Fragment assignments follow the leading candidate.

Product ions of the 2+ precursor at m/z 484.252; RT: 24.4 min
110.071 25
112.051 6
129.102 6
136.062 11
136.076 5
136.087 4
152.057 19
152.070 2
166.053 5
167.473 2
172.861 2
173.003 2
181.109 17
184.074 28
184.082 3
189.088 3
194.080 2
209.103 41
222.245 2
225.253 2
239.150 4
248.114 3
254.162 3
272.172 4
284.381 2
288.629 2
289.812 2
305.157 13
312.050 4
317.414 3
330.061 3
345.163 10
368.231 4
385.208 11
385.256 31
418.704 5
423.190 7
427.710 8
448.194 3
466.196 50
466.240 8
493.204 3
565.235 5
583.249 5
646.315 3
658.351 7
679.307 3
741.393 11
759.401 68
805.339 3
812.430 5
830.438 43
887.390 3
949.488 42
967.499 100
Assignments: 385.256 = y3, 658.351 = y6, 759.401 = y7, 830.438 = y8, 209.103 = b2, 583.249 = b6, 418.704 = b8++, 368.231 = y3-NH3, 741.393 = y7-H2O, 812.430 = y8-H2O, 565.235 = b6-H2O, 181.109 = a2, 967.499 = precursor, 254.162 = internal PR, 110.071 = imm. H
Suggested sequence: HATGSEPRL
Conf.: almost certain
Competing matches: n/a
Mods: none | Calculated monoisotopic mass: 966.4883 Da | Intensity explained: 55% | Backbone bonds with an ion: 5 of 8 | Source protein: Ras-related protein Rab-44 (RAB44, Q7Z6P3) | Precursor neutral mass: 966.489 Da

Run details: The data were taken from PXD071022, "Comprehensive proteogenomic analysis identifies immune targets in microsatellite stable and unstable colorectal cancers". The sample derives from Homo sapiens. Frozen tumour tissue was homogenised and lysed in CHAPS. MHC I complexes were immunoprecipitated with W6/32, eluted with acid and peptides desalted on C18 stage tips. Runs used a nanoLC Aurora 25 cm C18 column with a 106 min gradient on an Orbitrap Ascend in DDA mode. Digestion enzyme: none used. The spectra were recorded on Orbitrap Ascend.